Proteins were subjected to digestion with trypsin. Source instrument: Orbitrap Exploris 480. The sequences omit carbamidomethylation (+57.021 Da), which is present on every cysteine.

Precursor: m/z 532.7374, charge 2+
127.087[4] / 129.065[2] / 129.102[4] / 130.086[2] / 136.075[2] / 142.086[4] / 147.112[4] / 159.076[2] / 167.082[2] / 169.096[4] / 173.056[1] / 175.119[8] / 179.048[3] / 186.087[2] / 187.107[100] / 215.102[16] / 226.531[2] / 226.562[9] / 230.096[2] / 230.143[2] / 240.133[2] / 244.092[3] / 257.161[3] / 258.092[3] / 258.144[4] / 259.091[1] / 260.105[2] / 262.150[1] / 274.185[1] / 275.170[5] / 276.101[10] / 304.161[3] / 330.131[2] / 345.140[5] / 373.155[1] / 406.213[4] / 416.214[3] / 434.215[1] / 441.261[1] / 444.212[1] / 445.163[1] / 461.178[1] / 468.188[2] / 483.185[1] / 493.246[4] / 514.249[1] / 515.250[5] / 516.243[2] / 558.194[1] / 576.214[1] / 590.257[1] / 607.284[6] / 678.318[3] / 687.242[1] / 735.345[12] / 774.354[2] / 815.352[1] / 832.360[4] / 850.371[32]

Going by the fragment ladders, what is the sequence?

Precursor (2+) at m/z 532.7374: neutral mass 1063.460 Da.

Starting from water plus a proton (19.018), the y series reads from the C-terminus:
y1 147.112: +128.094 = K
y2 275.170: +128.058 = Q
y3 406.213: +131.043 = M
y4 493.246: +87.033 = S
y5 607.284: +114.038 = N
y6 678.318: +71.034 = A
y7 735.345: +57.027 = G
y8 850.371: +115.026 = D
Mass difference, last y ion to MH+: 214.10 = a gap that may be D + V (this step gives no order)

b series (read from the N-terminus; start 1.007, a proton):
b2 215.102: +214.095 = a gap that may be D + V (this step gives no order)
b3 330.131: +115.029 = D

These singly charged ions give only part of the sequence: [gap 214.095]DGANSMQK.

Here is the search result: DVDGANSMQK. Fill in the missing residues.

Gap 214.095 -> DV (214.095)
Whole peptide: calculated 1063.460 Da, measured 1063.460.

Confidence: 99%
Ions assigned:
129.065: int(GA)
129.102: y1-H2O
130.086: y1-NH3
147.112: y1
173.056: int(DG)
186.087: int(AN)
187.107: a2
215.102: b2
244.092: int(DGA)
257.161: y2-H2O
258.144: y2-NH3
260.105: int(MQ)
275.170: y2
330.131: b3
406.213: y3
461.178: int(NSMQ)
493.246: y4
590.257: y5-NH3
607.284: y5
678.318: y6
735.345: y7
832.360: y8-H2O
850.371: y8